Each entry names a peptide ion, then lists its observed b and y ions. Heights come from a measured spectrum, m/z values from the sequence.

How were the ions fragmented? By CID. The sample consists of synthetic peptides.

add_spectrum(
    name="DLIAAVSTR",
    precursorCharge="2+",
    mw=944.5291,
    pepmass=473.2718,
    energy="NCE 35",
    peakList={175.1190: (3, "y1"), 229.1183: (39, "b2"), 276.1666: (13, "y2"), 302.6743: (2, "y6++"), 342.2024: (49, "b3"), 359.2163: (23, "y7++"), 363.1987: (36, "y3"), 413.2395: (27, "b4"), 462.2671: (41, "y4"), 484.2766: (22, "b5"), 533.3042: (43, "y5"), 583.3450: (29, "b6"), 604.3413: (100, "y6"), 670.3770: (11, "b7"), 717.4254: (37, "y7"), 771.4247: (1, "b8")}
)

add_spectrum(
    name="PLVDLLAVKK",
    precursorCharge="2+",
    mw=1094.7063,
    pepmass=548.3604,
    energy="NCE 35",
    peakList={211.1441: (31, "b2"), 275.2078: (8, "y2"), 310.2125: (10, "b3"), 374.2762: (6, "y3"), 425.2395: (25, "b4"), 443.2920: (10, "y8++"), 445.3133: (17, "y4"), 499.8340: (15, "y9++"), 538.3235: (8, "b5"), 558.3973: (13, "y5"), 651.4076: (9, "b6"), 671.4814: (26, "y6"), 722.4447: (15, "b7"), 786.5084: (47, "y7"), 821.5131: (18, "b8"), 885.5768: (100, "y8"), 949.6081: (5, "b9"), 998.6608: (13, "y9")}
)

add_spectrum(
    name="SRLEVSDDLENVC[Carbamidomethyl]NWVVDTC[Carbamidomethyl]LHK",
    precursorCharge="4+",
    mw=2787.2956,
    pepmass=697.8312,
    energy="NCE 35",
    peakList={244.1404: (1, "b2"), 394.2009: (1, "b7++"), 436.7184: (1, "y7++"), 451.7143: (8, "b8++"), 477.8884: (1, "y11+++"), 486.2671: (7, "b4"), 508.2564: (12, "b9++"), 510.9113: (3, "y12+++"), 548.9255: (12, "y13+++"), 572.7776: (25, "b10++"), 579.2922: (2, "y9++"), 585.3355: (16, "b5"), 591.9398: (12, "y14+++"), 629.7991: (15, "b11++"), 636.3137: (9, "y10++"), 658.3341: (2, "y5"), 667.9767: (5, "y16+++"), 672.3675: (6, "b6"), 679.3333: (38, "b12++"), 716.3290: (88, "y11++"), 735.3298: (4, "y18+++"), 759.3486: (2, "b13++"), 765.8632: (31, "y12++"), 768.3525: (3, "y19+++"), 773.3610: (3, "y6"), 787.3945: (5, "b7"), 816.3701: (1, "b14++"), 822.8847: (100, "y13++"), 849.0615: (1, "y21+++"), 872.4294: (4, "y7"), 881.4040: (1, "b22+++"), 887.4060: (75, "y14++"), 901.0952: (2, "y22+++"), 902.4214: (21, "b8"), 943.9480: (9, "y15++"), 971.4979: (2, "y8"), 1001.4615: (4, "y16++"), 1015.5055: (10, "b9"), 1058.9750: (2, "y17++"), 1102.4910: (1, "y18++"), 1144.5481: (4, "b10"), 1258.5909: (1, "b11")}
)

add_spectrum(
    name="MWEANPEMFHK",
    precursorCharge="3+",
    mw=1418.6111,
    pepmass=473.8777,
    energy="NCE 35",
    peakList={318.1271: (18, "b2"), 346.1653: (2, "y5++"), 394.6916: (15, "y6++"), 431.2401: (6, "y3"), 447.1697: (4, "b3"), 451.7131: (10, "y7++"), 487.2317: (12, "y8++"), 551.7529: (86, "y9++"), 562.2806: (10, "y4"), 632.2497: (4, "b5"), 637.2601: (3, "b10++"), 644.7926: (100, "y10++"), 788.3760: (6, "y6"), 973.4560: (1, "y8")}
)